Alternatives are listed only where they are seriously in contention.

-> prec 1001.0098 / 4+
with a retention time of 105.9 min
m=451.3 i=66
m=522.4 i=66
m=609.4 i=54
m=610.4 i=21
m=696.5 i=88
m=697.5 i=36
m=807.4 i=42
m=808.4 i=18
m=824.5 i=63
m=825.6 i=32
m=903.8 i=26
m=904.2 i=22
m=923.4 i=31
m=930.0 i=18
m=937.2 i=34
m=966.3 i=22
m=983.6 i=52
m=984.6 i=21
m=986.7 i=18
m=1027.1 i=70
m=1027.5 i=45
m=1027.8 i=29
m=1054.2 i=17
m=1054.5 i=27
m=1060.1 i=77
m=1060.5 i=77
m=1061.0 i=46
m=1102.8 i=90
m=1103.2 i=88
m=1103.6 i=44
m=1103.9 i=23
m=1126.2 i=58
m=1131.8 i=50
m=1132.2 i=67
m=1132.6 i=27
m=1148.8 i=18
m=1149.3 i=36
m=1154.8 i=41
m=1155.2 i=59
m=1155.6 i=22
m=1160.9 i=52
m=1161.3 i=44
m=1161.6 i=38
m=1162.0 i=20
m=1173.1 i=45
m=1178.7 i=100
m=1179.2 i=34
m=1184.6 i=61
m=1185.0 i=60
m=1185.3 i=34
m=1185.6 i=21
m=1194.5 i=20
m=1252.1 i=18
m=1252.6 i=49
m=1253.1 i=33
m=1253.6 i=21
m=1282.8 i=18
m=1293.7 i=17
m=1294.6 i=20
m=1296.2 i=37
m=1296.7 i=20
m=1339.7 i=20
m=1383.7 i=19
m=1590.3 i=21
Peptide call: K(tmtpro)DIENQYETQITQIEHEVSSSGQEVQSSAK(tmtpro)
Estimated probability: 0.45
Lower-ranked matches: (tmtpro)-KDIENQYETQITQIEHEVSSSGQEVQSSAK(tmtpro) 0.40
The site of the modification is ambiguous.
Protein match: Keratin, type I cytoskeletal 9 (KRT9, P35527) | Protein positions: 339-368 | Species: Homo sapiens | Measured neutral mass: 4000.010 Da
Assignments, taking the likeliest candidate: y1 (451.3) | y2 (522.4) | y3 (609.4) | y3 iso1 (610.4) | y4 (696.5) | y4 iso1 (697.5) | y5 (824.5) | y5 iso1 (825.6) | y6 (923.4) | b24 3+ (1027.1) | b25 3+ (1060.1) | b26 3+ (1102.8) | b27 3+ (1131.8) | b28 3+ (1160.9) | b18 2+ (1252.6) | a8 (1296.7) | y22 2+ or b20 2+ (1339.7)

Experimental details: Derived from Homo sapiens. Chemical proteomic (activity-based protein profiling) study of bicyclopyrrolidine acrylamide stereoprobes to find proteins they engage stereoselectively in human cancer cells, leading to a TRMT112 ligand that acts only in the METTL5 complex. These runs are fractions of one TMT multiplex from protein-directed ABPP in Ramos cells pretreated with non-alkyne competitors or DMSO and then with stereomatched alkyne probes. The sample: strain: Ramos; material: cells; extract: streptavidin enrichment of probe-labelled proteins (protein-directed ABPP); method: TMT multiplex, MS3, Orbitrap; multiplexed conditions: DMSO or competitors FWG-1A, FWG-1B, FWG-2A, FWG-2B (50 µM, 3 h) followed by alkyne probes FWG-3A, FWG-3B, FWG-4A, FWG-4B (10 µM, 1 h); fraction: 05. Protein digestion was performed with trypsin. Frag. method: CID. MS2 resolution: low (0.5 m/z tolerance).